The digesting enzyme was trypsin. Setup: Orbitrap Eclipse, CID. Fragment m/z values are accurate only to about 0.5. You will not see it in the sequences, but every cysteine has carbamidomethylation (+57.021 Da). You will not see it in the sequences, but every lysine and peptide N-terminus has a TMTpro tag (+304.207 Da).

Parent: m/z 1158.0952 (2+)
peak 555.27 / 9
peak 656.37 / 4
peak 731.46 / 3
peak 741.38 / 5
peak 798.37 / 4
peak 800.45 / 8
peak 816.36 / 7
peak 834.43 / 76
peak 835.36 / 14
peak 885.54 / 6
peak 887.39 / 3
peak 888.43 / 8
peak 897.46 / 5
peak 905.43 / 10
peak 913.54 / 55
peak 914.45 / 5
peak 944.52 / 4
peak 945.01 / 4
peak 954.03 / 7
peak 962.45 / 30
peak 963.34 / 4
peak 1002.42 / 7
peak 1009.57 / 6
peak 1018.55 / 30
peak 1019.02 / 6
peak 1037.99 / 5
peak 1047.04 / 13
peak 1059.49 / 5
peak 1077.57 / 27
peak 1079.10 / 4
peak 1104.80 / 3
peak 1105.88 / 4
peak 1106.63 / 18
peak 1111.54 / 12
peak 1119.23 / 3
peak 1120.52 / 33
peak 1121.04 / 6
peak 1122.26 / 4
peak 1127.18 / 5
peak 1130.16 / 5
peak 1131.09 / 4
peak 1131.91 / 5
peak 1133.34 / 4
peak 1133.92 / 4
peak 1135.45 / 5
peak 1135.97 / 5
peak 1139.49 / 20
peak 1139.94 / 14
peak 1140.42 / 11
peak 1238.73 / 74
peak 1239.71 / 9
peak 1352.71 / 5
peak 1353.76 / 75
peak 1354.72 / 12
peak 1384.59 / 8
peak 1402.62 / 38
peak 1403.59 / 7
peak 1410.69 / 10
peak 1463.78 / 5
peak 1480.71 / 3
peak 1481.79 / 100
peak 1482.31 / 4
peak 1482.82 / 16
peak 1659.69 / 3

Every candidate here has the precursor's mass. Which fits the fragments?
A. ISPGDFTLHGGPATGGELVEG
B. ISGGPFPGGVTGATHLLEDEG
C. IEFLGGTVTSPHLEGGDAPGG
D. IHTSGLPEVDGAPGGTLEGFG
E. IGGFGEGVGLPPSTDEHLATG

The answer is D.

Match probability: 99%
Peak assignments: b12 1481.79 | y9 834.43 | b10 1353.76 | b9 1238.73 | b6 913.54 | y15 1402.62 | b20++ 1120.52 | b18++ 1018.55 | y11 962.45 | y12 1077.57 | b8 1139.49 | y9 isotope 835.36 | b19++ 1047.04 | b10 isotope 1354.72 | a8 or b20-H2O++ 1111.54 | b11 1410.69 | y10 905.43 | b2 555.27 | b9 isotope 1239.71 | b5 800.45 | y15-H2O 1384.59 | y15 isotope 1403.59 | y9-H2O 816.36 | a6 885.54 | y12-H2O 1059.49 | b6 isotope 914.45 | b12-H2O 1463.78 | b3 656.37 | y11-H2O 944.52 | y11 isotope 963.34 | y18 1659.69 | y10-H2O 887.39